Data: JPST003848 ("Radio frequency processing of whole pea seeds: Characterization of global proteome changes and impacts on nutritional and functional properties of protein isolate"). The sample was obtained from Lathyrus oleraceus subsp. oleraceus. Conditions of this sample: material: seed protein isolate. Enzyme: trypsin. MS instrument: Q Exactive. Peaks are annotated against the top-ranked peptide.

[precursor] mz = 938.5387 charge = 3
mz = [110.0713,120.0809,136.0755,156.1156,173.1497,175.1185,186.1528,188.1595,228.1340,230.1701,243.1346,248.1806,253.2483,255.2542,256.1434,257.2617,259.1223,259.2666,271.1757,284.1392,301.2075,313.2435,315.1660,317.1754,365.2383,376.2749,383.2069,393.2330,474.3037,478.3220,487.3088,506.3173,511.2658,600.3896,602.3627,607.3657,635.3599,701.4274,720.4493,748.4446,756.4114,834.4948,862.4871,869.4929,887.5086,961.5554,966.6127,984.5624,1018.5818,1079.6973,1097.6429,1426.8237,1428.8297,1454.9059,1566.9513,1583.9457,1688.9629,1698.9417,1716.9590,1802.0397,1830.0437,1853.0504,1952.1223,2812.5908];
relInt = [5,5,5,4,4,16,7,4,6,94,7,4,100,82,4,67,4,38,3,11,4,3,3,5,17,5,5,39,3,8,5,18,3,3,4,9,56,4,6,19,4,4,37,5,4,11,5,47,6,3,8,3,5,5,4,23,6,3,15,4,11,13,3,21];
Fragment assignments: 175.1185 -> y1 +R | 474.3037 -> y4 +SVI | 602.3627 -> y5 +Q | 701.4274 -> y6 +V | 887.5086 -> y7 +W | 984.5624 -> y8 +P | 1097.6429 -> y9 +L | 1454.9059 -> y10 +K[+229.1629] | 1583.9457 -> y11 +E | 1853.0504 -> y14 +GPD | 1952.1223 -> y15 +V | 393.2330 -> b1 +[+229.1629]-Y | 506.3173 -> b2 +I | 635.3599 -> b3 +E | 748.4446 -> b4 +I | 862.4871 -> b5 +N | 961.5554 -> b6 +V | 1018.5818 -> b7 +G | 1716.9590 -> b11 | 1830.0437 -> b12 +L | 271.1757 -> y2-NH3 | 869.4929 -> y7-H2O | 365.2383 -> a1 | 478.3220 -> a2 | 607.3657 -> a3 | 720.4493 -> a4 | 834.4948 -> a5 | 1688.9629 -> a11 | 1802.0397 -> a12 | 228.1340 -> internal-IN | 243.1346 -> internal-IE | 256.1434 -> internal-PW-CO | 284.1392 -> internal-PW | 315.1660 -> internal-VQS | 383.2069 -> internal-PWV | 487.3088 -> internal-EK[+229.1629] | 511.2658 -> internal-PWVQ | 600.3896 -> internal-EK[+229.1629]L | 136.0755 -> immonium Y | 230.1701 -> tag ion
Candidate peptides:
* [+229.1629]-YIEINVGPDEK[+229.1629]LPWVQSVIR | secure
Modifications: a TMT 6/10/11-plex tag on the N-terminus and a TMT 6/10/11-plex tag on K11; Molecular formula: C125[13C]8H211N29[15N]2O35; Calculated mass: 2812.5893 Da; Intensity explained: 59%; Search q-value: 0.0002; From protein: glutathione transferase (KIW84_040046, A0A9D4X606); Precursor neutral mass: 2812.594 Da; Order not fixed by the main ion series: P8-D9, S17-I19